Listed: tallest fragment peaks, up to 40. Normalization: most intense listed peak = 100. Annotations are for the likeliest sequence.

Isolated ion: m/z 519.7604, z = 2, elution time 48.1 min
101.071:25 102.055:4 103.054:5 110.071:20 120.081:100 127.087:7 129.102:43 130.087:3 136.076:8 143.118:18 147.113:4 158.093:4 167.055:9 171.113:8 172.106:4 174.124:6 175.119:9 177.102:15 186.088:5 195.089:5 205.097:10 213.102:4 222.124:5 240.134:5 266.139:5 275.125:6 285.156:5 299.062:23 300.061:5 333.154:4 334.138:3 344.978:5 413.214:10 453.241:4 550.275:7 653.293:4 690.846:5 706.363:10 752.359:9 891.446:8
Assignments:
  413.214 y4
  550.275 y5
  706.363 y7
  891.446 y9
  205.097 b2
  333.154 b3
  177.102 a2
  143.118 int GL-CO
  158.093 int GQ-CO
  171.113 int GL
  186.088 int GQ
  195.089 int HG
  275.125 int HH
  285.156 int QGV
  101.071 Imm-Q
  110.071 Imm-H
  120.081 Imm-F
Sequence: FGQGVHHGLS
Conf.: 80%

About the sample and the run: Biological source: Homo sapiens. Sample details: material: skin stratum corneum (tape strip); clinical group: actinic keratosis lesion. Protease used: trypsin. MS2 spectra: HCD, acquired on Q Exactive.